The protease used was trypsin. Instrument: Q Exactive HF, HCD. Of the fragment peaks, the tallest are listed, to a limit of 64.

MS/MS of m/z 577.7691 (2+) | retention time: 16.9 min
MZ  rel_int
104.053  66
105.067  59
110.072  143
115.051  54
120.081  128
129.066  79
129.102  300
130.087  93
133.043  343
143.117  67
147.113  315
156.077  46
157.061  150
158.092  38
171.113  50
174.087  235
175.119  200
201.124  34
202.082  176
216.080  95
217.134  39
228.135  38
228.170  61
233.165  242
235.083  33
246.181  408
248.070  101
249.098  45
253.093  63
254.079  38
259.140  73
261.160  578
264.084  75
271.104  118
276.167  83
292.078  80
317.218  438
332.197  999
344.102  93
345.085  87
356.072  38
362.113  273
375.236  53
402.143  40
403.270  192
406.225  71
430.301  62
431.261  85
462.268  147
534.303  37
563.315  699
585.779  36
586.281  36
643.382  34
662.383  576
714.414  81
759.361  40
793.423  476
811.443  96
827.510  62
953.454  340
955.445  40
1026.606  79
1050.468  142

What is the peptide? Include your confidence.
NSC[+57.0215]MVTSVTR
Chance of being right: 99%

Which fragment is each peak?
y1 at 175.119, y2 at 276.167, y3 at 375.236, y4 at 462.268, y5 at 563.315, y6 at 662.383, y7 at 793.423, y8 at 953.454, b2 at 202.082, b3 at 362.113, y1-17 at 158.092, y2-17 at 259.140, b3-18 at 344.102, b3-17 at 345.085, a2 at 174.087, M immonium at 104.053, C(cam) immonium at 133.043

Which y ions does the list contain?
y1, y2, y3, y4, y5, y6, y7 and y8.

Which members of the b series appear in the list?
b2 and b3.

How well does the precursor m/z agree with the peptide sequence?
The calculated m/z comes out at 577.7683, for an error of +1.4 ppm.

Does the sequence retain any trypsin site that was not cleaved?
No missed cleavages.